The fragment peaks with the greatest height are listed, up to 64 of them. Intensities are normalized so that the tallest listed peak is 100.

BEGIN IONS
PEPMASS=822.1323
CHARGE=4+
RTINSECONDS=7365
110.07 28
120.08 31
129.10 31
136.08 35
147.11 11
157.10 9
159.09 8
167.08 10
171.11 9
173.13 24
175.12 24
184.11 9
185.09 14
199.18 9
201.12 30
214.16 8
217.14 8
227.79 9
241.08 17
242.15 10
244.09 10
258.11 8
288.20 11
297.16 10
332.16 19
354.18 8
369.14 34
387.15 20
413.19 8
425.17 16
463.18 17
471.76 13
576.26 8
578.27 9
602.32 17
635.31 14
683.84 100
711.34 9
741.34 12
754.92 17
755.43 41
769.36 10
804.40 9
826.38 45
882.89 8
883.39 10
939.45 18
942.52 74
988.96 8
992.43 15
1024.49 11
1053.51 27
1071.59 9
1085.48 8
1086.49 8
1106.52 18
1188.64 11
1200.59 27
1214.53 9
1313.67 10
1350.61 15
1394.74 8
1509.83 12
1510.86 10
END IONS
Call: EEQLPSYDLYAVINHYGGMIGGHYTAC(+57.02)AR
Estimated confidence: highly likely, 90%
Molecular formula: C145H213N39O45S2
Theoretical neutral mass: 3284.5019 Da
Share of listed intensity explained: 23%
Backbone bonds with an ion: 9 of 28
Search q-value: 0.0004
Protein: Ubiquitin carboxyl-terminal hydrolase 19 (Usp19, Q3UJD6)
Residues: 1185-1213
Protein's organism: Mus musculus
Peak identities:
  110.07 imm. H
  136.08 imm. Y
  175.12 y1
  241.08 b2-H2O
  369.14 b3-H2O
  387.15 b3
  576.26 int PSYDL
  578.27 y5
  741.34 y6
  882.89 y16(2+)
  883.39 y16(2+) iso1
  988.96 y18(2+)
  992.43 y9
  1024.49 y19(2+)
  1350.61 y13

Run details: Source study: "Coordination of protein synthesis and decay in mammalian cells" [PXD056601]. Biological source: Mus musculus. The protease used was trypsin. Fragmentation by HCD; spectra measured on Orbitrap Exploris 480.